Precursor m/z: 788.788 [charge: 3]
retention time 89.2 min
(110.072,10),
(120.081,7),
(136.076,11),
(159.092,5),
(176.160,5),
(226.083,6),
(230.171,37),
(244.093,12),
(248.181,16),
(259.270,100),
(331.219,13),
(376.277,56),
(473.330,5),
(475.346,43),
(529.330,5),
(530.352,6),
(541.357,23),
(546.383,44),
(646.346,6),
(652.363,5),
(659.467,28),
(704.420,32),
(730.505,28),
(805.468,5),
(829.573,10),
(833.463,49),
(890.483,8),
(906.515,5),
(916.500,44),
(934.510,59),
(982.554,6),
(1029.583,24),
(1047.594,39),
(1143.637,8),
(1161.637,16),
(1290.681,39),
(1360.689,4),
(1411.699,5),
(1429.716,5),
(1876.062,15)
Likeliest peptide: (+229.16)-TPLYETLNESSAVALAVK(+229.16) (99%)
Chemical formula: C101[13C]8H180N22[15N]2O33 | Share of listed intensity explained: 76% | Backbone bonds with an ion: 14 of 17 | Protein's organism: Bacillus subtilis | Neutral mass: 2363.342 Da | Order taken from the database: P2-L3, S10-A12
Assigned peaks:
Imm-Y: 136.08
internal NE-H2O: 226.08
cleaved tag: 230.17
internal NE: 244.09
b1: 331.22
y1: 376.28
y2: 475.35
y9-NH3++: 529.33
b3: 541.36
y3: 546.38
y4: 659.47
b4: 704.42
y5: 730.51
a5: 805.47
y6: 829.57
b5: 833.46
a6: 906.52
b6-H2O: 916.50
b6: 934.51
b7-H2O: 1029.58
b7: 1047.59
b8-H2O: 1143.64
b8: 1161.64
b9: 1290.68
b10-NH3: 1360.69

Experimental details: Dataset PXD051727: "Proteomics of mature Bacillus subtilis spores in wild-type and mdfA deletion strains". The sample under study is from Bacillus subtilis PY79. Conditions of this sample: strain: PY79; material: mature spores; extract: high pH reversed-phase peptide fraction; fraction: 5. Proteins were subjected to digestion with trypsin. Tandem mass spectra were obtained on Orbitrap Fusion.